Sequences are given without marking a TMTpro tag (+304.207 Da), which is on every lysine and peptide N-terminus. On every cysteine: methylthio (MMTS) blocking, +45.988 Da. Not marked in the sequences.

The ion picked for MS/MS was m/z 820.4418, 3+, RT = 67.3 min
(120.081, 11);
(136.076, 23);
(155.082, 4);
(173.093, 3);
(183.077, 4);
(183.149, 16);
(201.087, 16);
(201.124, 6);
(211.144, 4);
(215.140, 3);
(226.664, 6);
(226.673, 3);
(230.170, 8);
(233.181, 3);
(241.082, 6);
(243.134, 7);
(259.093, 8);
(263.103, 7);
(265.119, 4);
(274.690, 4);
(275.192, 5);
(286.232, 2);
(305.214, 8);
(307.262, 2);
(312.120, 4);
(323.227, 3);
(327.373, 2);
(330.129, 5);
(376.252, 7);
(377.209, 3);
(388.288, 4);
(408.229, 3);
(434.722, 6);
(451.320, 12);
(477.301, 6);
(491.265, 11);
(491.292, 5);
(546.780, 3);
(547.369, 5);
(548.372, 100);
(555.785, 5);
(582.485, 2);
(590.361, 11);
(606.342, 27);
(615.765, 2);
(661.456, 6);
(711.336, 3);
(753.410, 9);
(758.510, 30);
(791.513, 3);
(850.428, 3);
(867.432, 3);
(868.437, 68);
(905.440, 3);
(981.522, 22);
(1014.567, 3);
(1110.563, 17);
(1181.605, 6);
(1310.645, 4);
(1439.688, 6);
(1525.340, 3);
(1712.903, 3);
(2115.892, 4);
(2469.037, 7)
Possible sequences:
#1 ATEFDLEAEEYVPLPK: 0.99
PTMs: only the fixed ones; Formula: C101[13C]14H177N19[15N]4O35; Error: -3.8 ppm; Explained intensity: 76%; Bonds covered: 14 of 15; Source protein: RuvB-like 1 (RUVBL1, Q9Y265); Protein positions: 210-225; Protein's organism: Homo sapiens
Explained peaks: immonium F 120.081 | immonium Y 136.076 | internal-EA-CO 173.093 | internal-EA-H2O 183.077 | internal-PL-CO 183.149 | internal-EA 201.087 | internal-PL 211.144 | internal-LE-CO 215.140 | internal-EE-H2O 241.082 | internal-LE 243.134 | internal-EE 259.093 | internal-FD 263.103 | y2++ 274.690 | intact tag 305.214 | internal-EAE-H2O 312.120 | internal-EAE 330.129 | b1 376.252 | y1 451.320 | b2 477.301 | y2 548.372 | b3 606.342 | y3 661.456 | b4 753.410 | y4 758.510 | b5-H2O 850.428 | b5 868.437 | b6 981.522 | b7 1110.563 | b8 1181.605 | b9 1310.645 | b10 1439.688

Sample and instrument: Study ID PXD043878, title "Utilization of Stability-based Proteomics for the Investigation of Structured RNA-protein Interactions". Source species: Homo sapiens. Recorded for this sample: strain: LNCaP; material: nuclear lysate. Protein digestion was performed with trypsin. Recorded with HCD fragmentation (instrument: Orbitrap Exploris 480).